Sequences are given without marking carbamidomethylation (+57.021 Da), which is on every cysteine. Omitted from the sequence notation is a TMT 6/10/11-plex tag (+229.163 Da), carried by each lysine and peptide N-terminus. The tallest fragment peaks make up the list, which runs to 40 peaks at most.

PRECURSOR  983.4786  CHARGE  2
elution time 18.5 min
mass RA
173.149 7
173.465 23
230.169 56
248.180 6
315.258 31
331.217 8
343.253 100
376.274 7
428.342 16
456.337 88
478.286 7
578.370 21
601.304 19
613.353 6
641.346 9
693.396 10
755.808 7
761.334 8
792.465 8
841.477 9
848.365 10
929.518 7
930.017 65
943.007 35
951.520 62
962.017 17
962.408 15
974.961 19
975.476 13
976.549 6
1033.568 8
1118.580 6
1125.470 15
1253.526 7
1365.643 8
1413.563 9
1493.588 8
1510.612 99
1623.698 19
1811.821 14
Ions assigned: b1 (343.253), y13 (1510.612), b2 (456.337), tag ion (230.169), a1 (315.258), y6 (601.304), y14 (1623.698), precursor-NH3²⁺ (974.961), a2 (428.342), y10 (1125.470), y9 (962.408), y8 (848.365), b5 (841.477), y12 (1413.563), b9 (1365.643), y7 (761.334), y13-NH3 (1493.588), y11 (1253.526), y13²⁺ (755.808), b7 (1118.580)
Potential peptides:
- LLPCQYNSCPANSGR 0.99
Modifications: only the fixed ones
Precursor mass error: +1.4 ppm
Matched intensity: 62%
Cleavages seen: 9 of 14
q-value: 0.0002
Protein match: Acid phosphatase-like protein (CTHT_0072020, G0SFT1)
Residues: 470-484
Species: Chaetomium thermophilum
Neutral mass: 1964.943 Da
Residues whose order the peaks leave open: P10-R15

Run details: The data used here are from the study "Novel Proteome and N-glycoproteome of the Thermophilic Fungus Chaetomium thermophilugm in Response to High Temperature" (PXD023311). Species: Thermochaetoides thermophila. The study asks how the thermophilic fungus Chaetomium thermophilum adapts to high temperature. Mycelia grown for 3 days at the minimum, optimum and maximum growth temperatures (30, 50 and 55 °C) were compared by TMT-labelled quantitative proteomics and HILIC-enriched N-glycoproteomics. Recorded for this sample: strain: CGMCC 3.17990; material: mycelium; medium: CCM medium; time: 3 days growth; temperature: 30, 50 and 55 °C mixed in one TMT set; fraction: 10. Peptides were produced with trypsin as the protease. The mass spectrometer used was Q Exactive Plus, with HCD as the fragmentation method.